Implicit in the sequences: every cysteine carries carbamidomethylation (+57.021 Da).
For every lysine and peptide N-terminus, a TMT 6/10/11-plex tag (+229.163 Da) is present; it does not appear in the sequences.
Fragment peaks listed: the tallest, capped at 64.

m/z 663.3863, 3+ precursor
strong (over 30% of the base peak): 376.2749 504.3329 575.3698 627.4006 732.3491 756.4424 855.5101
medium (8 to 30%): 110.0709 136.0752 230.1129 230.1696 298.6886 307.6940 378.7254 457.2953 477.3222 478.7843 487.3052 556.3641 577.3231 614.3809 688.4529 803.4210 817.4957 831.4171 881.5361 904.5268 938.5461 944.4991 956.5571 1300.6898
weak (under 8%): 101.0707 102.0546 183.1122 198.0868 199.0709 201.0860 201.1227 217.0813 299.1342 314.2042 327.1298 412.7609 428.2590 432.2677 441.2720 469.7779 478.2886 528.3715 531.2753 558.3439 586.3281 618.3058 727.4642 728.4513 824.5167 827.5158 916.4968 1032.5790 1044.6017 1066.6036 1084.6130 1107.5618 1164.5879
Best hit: LNVAEVTQSEIAQK (very strong, 99%)
Chemical formula: C81[13C]8H152N20[15N]2O28
Calculated mass: 1987.1356 Da
Error: +0.8 ppm
Explained intensity: 66%
Bonds covered: 12 of 13
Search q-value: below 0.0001
From protein: Parvin alpha (PARVA, A0ABI7XCZ2)
Location: 187-200
Taxon: Felis catus
Measured neutral mass: 1987.137 Da
What each peak is: 376.2749 -> y1, 504.3329 -> y2, 575.3698 -> y3, 688.4529 -> y4, 817.4957 -> y5, 904.5268 -> y6, 1032.5790 -> y7, 457.2953 -> b2, 556.3641 -> b3, 627.4006 -> b4, 756.4424 -> b5, 855.5101 -> b6, 956.5571 -> b7, 1084.6130 -> b8, 1300.6898 -> b10, 487.3052 -> y2-NH3, 558.3439 -> y3-NH3, 938.5461 -> b7-H2O, 1066.6036 -> b8-H2O, 528.3715 -> a3, 728.4513 -> a5, 827.5158 -> a6, 183.1122 -> int. VT-H2O, 199.0709 -> int. SE-H2O, 201.0860 -> int. AE, 201.1227 -> int. VT, 217.0813 -> int. SE, 230.1129 -> int. TQ, 101.0707 -> immonium Q, 102.0546 -> immonium E, 230.1696 -> cleaved tag

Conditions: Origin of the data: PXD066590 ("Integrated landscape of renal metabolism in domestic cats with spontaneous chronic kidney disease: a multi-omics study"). Sample origin: Felis catus. Sample details: material: kidney cortex. The protease here was trypsin. Instrument = Orbitrap Fusion Lumos.